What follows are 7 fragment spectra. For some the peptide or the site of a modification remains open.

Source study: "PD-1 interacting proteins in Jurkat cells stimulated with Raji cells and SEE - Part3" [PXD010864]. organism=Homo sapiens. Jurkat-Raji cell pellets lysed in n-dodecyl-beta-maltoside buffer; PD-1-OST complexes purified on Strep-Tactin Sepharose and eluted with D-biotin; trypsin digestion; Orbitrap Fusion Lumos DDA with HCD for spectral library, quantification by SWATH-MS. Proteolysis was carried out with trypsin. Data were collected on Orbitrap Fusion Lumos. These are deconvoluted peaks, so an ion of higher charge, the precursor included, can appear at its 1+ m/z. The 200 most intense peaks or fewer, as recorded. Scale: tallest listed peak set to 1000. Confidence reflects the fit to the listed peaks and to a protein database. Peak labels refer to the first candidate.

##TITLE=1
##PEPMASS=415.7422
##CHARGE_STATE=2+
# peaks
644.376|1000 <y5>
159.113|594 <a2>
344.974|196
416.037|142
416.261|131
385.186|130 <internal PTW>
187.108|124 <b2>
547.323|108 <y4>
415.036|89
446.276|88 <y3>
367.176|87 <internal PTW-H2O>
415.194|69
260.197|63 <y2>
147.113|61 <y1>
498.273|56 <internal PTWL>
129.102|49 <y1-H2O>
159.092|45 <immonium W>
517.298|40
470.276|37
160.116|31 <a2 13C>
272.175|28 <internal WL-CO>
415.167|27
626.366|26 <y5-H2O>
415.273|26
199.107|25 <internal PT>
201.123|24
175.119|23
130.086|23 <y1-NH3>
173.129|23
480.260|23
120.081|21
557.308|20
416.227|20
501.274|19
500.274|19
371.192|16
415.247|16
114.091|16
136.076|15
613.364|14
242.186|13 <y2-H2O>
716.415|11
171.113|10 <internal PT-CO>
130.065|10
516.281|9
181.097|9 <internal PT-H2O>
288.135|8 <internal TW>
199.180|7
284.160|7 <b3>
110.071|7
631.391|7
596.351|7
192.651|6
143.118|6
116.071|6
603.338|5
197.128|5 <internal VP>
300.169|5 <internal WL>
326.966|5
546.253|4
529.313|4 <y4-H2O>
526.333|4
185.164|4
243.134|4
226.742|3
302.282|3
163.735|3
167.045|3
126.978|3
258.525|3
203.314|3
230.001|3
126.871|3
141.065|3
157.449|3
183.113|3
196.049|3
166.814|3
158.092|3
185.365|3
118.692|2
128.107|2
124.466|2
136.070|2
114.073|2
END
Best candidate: SVPTWLK (strong, 90%)
Molecular formula: C40H63N9O10
Theoretical neutral mass: 829.4698 Da
Explained intensity: 69%

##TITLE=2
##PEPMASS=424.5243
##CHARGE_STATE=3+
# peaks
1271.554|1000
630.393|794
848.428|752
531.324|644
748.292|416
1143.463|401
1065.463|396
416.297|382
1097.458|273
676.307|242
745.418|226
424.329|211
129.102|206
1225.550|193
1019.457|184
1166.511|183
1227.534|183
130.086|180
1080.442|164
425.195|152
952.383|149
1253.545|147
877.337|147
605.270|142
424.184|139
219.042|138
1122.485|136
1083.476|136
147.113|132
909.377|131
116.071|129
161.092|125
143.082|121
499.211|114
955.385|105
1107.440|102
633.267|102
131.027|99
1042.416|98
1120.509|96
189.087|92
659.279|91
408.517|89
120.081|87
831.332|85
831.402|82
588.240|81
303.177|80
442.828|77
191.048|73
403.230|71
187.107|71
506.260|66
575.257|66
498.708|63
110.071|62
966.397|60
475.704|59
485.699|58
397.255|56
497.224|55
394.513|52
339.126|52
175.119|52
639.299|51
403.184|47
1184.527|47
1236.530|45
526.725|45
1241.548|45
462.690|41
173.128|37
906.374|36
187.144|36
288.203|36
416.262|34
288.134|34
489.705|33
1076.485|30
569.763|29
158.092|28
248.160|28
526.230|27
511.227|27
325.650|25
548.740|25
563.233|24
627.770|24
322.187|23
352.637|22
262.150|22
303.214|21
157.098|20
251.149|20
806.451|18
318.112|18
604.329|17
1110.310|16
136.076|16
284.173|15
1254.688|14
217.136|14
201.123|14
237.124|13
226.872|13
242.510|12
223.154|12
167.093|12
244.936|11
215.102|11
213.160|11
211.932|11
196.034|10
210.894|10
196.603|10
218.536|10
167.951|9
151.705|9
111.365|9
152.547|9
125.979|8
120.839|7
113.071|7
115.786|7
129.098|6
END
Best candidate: unassigned

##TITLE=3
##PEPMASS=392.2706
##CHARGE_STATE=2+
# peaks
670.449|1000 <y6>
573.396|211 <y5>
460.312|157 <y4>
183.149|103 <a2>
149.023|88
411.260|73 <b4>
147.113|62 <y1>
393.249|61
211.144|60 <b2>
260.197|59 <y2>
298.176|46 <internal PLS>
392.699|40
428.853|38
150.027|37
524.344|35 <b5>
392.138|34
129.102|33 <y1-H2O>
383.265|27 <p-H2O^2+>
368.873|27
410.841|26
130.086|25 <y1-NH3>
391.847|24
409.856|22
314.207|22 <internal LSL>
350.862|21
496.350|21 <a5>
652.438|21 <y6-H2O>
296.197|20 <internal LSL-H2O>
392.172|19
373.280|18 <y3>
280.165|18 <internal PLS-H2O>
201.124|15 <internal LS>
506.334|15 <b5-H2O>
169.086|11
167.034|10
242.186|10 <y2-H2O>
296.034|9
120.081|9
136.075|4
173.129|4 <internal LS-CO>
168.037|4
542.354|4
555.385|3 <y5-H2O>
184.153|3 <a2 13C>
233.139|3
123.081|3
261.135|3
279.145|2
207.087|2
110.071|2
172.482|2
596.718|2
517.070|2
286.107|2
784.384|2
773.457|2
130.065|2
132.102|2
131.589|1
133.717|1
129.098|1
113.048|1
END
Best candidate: LPLSLLK (strong, 90%)
Molecular formula: C38H70N8O9
Theoretical neutral mass: 782.5266 Da
Explained intensity: 80%

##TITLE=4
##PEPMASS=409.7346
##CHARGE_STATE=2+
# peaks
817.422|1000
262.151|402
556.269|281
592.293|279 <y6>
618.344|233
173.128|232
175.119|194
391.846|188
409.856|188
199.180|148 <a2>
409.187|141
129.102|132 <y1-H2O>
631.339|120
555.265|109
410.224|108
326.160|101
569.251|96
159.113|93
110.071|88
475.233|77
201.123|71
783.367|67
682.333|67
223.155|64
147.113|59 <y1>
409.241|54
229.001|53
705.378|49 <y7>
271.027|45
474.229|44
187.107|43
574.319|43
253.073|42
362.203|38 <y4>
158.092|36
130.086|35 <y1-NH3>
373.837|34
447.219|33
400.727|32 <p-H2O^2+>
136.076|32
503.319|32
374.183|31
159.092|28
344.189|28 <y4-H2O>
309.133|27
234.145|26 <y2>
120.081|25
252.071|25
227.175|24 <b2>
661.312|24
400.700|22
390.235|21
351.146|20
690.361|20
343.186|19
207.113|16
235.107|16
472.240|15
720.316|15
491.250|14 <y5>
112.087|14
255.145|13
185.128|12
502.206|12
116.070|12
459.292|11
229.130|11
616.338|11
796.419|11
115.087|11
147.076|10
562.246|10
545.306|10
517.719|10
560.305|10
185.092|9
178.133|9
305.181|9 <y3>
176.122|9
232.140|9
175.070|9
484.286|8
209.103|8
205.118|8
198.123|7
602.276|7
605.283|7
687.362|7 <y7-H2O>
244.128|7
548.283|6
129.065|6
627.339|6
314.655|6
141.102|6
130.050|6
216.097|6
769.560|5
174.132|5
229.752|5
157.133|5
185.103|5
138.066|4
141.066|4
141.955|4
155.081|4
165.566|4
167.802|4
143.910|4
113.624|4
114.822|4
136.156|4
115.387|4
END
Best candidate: LITEGASK (strong, 90%)
Molecular formula: C35H63N9O13
Theoretical neutral mass: 817.4545 Da
Explained intensity: 15%

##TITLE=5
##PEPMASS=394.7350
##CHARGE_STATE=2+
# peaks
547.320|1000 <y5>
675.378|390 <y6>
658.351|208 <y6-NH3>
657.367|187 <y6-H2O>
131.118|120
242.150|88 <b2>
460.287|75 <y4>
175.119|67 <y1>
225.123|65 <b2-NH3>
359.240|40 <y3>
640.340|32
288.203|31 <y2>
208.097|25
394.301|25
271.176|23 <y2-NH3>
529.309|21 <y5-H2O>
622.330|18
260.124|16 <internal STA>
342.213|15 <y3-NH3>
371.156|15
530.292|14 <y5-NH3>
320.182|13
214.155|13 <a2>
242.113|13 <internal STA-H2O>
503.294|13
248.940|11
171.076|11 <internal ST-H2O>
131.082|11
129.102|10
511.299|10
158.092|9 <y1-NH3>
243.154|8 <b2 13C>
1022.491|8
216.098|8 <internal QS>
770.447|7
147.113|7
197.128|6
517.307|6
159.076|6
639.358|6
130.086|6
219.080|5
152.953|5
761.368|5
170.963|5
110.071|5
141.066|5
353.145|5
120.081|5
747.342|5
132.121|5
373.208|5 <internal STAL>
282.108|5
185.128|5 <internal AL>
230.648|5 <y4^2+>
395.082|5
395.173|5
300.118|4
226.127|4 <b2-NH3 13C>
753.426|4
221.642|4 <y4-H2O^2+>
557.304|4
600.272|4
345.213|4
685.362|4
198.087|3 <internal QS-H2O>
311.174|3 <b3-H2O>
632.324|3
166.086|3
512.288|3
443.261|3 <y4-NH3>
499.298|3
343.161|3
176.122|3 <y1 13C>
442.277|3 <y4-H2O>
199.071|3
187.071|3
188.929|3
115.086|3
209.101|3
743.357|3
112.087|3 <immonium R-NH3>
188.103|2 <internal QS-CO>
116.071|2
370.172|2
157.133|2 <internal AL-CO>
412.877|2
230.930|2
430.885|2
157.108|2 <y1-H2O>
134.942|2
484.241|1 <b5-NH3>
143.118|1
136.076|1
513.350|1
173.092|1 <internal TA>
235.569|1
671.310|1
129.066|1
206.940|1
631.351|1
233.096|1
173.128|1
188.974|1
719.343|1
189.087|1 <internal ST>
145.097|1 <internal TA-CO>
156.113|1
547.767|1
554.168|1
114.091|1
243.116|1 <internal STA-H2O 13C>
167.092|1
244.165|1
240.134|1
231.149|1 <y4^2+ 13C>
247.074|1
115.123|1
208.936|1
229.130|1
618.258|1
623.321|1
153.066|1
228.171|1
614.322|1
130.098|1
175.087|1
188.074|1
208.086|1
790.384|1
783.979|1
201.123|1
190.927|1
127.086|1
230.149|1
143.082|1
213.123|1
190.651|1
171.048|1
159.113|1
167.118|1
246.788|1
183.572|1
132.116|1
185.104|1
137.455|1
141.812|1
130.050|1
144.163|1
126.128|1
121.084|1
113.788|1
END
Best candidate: IQSTALR (very strong, 98%)
Molecular formula: C33H61N11O11
Theoretical neutral mass: 787.4552 Da
Explained intensity: 82%

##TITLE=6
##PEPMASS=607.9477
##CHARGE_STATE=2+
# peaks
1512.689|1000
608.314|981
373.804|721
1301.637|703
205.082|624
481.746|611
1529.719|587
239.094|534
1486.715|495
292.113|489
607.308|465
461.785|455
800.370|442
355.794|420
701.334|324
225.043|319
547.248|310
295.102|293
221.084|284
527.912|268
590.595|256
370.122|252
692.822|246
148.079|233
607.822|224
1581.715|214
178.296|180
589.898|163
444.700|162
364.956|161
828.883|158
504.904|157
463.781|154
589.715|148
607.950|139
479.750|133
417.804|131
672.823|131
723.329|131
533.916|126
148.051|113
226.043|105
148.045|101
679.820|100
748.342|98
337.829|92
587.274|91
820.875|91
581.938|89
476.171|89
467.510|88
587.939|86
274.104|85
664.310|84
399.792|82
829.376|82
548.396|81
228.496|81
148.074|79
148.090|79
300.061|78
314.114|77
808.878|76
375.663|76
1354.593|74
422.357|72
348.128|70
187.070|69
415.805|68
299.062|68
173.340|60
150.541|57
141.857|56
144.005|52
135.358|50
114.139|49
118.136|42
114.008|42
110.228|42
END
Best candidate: unknown

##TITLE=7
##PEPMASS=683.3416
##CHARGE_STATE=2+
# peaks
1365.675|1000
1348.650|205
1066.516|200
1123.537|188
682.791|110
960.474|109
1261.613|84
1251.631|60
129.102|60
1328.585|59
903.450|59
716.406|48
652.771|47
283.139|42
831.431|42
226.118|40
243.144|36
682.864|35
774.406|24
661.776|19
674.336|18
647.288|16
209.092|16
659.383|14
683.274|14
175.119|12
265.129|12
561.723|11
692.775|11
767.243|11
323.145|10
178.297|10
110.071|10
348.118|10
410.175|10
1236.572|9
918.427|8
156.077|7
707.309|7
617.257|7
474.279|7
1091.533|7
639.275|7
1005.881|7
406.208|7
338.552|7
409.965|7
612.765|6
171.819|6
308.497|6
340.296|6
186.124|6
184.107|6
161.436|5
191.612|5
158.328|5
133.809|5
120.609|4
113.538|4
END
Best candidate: no peptide assigned